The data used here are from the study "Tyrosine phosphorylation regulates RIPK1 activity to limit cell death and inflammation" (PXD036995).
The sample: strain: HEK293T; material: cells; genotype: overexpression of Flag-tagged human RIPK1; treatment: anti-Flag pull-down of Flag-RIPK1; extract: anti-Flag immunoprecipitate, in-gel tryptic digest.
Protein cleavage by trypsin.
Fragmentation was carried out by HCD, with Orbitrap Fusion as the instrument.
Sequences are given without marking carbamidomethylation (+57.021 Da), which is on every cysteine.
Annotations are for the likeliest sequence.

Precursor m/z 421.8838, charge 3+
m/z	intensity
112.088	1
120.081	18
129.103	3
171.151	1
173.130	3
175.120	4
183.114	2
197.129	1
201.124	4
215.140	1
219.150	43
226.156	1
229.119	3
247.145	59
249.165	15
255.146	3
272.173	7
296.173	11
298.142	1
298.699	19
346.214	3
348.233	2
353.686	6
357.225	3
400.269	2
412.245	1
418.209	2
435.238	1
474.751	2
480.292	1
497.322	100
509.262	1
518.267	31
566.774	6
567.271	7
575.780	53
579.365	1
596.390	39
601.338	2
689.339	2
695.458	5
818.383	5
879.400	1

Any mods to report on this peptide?
No modifications to list.

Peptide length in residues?
Length: 10 residues.

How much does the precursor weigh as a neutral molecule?
1262.630 Da; that is (m/z − 1.00728) times 3.

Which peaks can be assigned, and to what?
112.09 R-NH3 immonium, 175.12 y1, 201.12 a2, 229.12 b2, 255.15 y2-NH3, 272.17 y2, 296.17 y4²⁺, 298.14 b3-H2O, 353.69 y5²⁺, 418.21 y6²⁺, 435.24 y3, 474.75 y7²⁺, 509.26 y8-H2O²⁺, 518.27 y8²⁺, 566.77 y9-H2O²⁺, 567.27 y9-NH3²⁺, 575.78 y9²⁺, 689.34 y5-NH3, 818.38 y6-NH3

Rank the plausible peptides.
IDSIEDRYPR
Estimated probability: 0.99
Alternative assignments: nothing close
Further peaks fit a co-eluting peptide: FVVPKPR/2 at m/z 421.77, with 247.15 b2, 346.21 b3, 400.27 y3, 497.32 y4, 596.39 y5, 695.46 y6